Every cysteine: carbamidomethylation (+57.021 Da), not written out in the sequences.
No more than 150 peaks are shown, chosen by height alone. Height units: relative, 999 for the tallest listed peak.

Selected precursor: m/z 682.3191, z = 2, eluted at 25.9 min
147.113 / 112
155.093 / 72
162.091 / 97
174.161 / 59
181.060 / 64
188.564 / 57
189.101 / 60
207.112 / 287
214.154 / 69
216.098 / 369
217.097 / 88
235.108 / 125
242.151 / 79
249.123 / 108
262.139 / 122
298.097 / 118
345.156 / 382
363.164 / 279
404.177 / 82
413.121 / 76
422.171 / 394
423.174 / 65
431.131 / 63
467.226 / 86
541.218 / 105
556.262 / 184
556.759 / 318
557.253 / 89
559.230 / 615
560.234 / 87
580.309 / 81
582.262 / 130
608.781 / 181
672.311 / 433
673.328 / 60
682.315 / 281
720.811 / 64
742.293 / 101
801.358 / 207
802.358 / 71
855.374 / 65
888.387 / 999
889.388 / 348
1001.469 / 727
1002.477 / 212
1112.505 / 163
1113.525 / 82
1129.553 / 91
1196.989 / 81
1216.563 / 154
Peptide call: FSQLSELHCDK - high
Monoisotopic mass: 1362.6238 Da
Share of listed intensity explained: 84%
Cleavages seen: 10 of 10
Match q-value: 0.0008
Termini: one end was not made by the enzyme
Order not fixed by the main ion series: none
Assigned peaks: 147.11 is y1; 207.11 is a2; 214.15 is int(QL-CO); 216.10 is int(SQ); 217.10 is b2-H2O; 235.11 is b2; 242.15 is int(QL); 262.14 is y2; 298.10 is int(HC); 345.16 is b3-H2O; 363.16 is b3; 413.12 is int(HCD); 422.17 is y3; 423.17 is y3 iso1; 467.23 is int(SELH); 541.22 is y4-H2O; 556.26 is y9-H2O++; 556.76 is y9-NH3++; 559.23 is y4; 560.23 is y4 iso1; 608.78 is y10++; 672.31 is y5; 682.32 is p++; 801.36 is y6; 802.36 is y6 iso1; 888.39 is y7; 889.39 is y7 iso1; 1001.47 is y8; 1002.48 is y8 iso1; 1112.51 is y9-NH3; 1216.56 is y10

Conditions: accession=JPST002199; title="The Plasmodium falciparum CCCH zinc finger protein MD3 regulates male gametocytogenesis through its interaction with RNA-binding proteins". Conditions of this sample: organism: Plasmodium falciparum. Protease used: trypsin. The spectra were recorded with HCD fragmentation.